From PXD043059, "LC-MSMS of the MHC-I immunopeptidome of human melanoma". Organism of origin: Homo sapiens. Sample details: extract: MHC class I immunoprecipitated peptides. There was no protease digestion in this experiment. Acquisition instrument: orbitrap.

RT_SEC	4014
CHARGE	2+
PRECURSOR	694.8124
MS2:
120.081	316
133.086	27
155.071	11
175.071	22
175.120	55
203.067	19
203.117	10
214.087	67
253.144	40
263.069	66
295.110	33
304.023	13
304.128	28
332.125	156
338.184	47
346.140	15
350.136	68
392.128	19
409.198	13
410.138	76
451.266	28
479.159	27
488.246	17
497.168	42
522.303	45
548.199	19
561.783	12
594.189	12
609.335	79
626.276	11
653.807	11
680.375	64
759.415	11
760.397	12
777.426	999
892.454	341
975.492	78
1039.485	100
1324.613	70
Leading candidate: DSFM(ox)DPASALYR (confident)
PTMs: oxidation on M4 | Theoretical neutral mass: 1387.6078 Da | Error: +1.7 ppm | Intensity explained: 88% | Precursor neutral mass: 1387.610 Da
Fragment ions: 175.12 = y1 +R | 338.18 = y2 +Y | 451.27 = y3 +L | 522.30 = y4 +A | 609.34 = y5 +S | 680.38 = y6 +A | 777.43 = y7 +P | 892.45 = y8 +D | 1039.49 = y9 +M(ox) | 203.07 = b2 +DS | 350.14 = b3 +F | 497.17 = b4 +M(ox) | 759.42 = y7-H2O | 760.40 = y7-NH3 | 975.49 = y9-CH4SO | 332.13 = b3-H2O | 479.16 = b4-H2O | 548.20 = b5-CH4SO | 594.19 = b5-H2O | 175.07 = a2 | 263.07 = internal M(ox)D | 295.11 = internal FM(ox) | 410.14 = internal FM(ox)D | 120.08 = imm F